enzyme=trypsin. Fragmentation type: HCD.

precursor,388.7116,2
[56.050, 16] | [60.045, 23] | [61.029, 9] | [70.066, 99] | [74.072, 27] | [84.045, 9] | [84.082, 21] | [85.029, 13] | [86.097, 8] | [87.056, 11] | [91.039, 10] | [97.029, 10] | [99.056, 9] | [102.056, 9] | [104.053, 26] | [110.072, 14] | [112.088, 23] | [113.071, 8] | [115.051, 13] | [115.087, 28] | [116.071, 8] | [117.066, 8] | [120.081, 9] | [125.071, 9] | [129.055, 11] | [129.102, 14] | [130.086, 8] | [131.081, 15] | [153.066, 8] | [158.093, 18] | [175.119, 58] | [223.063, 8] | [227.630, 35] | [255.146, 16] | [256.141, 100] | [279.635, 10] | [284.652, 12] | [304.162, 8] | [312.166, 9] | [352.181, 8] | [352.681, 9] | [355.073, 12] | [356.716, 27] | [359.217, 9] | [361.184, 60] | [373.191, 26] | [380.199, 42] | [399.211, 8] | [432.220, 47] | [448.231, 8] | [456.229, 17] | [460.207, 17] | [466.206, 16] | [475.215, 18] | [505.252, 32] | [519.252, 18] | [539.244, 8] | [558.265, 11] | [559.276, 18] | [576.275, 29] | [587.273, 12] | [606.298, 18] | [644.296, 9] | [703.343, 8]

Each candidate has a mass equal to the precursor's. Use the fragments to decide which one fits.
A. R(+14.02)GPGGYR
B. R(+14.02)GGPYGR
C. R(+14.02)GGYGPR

Option C. Number of matched b and y ions: 2 for A, 2 for B and 4 for C.

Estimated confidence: fairly confident
Assignments: 70.066 = P immonium, 112.088 = R-NH3 immonium, 158.093 = y1-NH3, 175.119 = y1, 255.146 = y2-NH3, 312.166 = y3-NH3, 380.199 = p-NH3++, 448.231 = b4, 505.252 = b5, 606.298 = y6